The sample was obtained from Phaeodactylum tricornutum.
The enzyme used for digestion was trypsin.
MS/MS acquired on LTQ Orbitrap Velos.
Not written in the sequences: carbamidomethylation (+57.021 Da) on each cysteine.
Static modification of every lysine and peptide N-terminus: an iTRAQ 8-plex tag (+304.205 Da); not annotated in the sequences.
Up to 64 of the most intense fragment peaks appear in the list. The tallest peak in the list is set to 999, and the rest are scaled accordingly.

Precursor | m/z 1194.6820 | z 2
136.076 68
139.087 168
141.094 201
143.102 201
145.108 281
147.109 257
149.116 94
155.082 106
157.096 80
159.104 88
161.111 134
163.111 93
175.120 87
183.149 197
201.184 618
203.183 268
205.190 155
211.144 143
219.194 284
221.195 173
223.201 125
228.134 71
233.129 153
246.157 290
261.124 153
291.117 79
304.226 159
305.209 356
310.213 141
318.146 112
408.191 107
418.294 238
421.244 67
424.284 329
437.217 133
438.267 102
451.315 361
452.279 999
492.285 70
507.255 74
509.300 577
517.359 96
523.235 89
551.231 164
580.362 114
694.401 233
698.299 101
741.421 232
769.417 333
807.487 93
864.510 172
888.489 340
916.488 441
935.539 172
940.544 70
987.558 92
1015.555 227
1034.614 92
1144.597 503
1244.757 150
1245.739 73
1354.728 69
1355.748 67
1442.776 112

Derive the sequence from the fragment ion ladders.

For the precursor at m/z 1194.6820 in charge state 2+, the neutral mass is 2387.349 Da.

Reading from the C-terminal end, the y series starts at water plus a proton (19.018):
y1 451.315: +432.297 = K(+304.21)
y2 580.362: +129.047 = E
y3 694.401: +114.039 = N
y4 807.487: +113.086 = L/I
y5 864.510: +57.023 = G
y6 935.539: +71.029 = A
y7 1034.614: +99.075 = V
y9 1244.757: +210.143 = a gap that fits L/I + P (order open)
Final y -> MH+: 1143.60 = a stretch of undetermined residues

b ions in order from the N-terminus, measured from a proton (1.007):
b1 452.279: +451.272 = F with the terminal +304.21
b2 509.300: +57.021 = G
b4 769.417: +260.117 = a gap that fits L/I + M(+15.99), or P + Y (order open)
b5 916.488: +147.071 = F
b6 1015.555: +99.067 = V
b7 1144.597: +129.042 = E
b9 1354.728: +210.131 = a gap that fits L/I + P (order open)

Partial sequence: FG[gap 260.117]FVE[gap 210.131]VAGLNEK. L is written for L/I.

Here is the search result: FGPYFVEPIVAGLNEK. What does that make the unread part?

260.117: PY, 260.116 by calculation
210.131: PI, 210.137 by calculation
Peptide mass: 2387.335 Da (calculated).

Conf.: firm
Labelled peaks:
452.279  b1+
509.300  b2+
1144.597  b7+
916.488  b5+
451.315  y1+
888.489  a5+
769.417  b4+
424.284  a1+
694.401  y3+
741.421  a4+
1015.555  b6+
183.149  internal PI-CO
864.510  y5+
935.539  y6+
233.129  internal PY-CO
261.124  internal PY
1244.757  y9+
211.144  internal PI
310.213  internal PIV
580.362  y2+
318.146  internal GPY
408.191  internal PYF
155.082  internal GP
807.487  y4+
987.558  a6+
1034.614  y7+
228.134  internal LN
940.544  y14++
1354.728  b9+
136.076  imm(Y)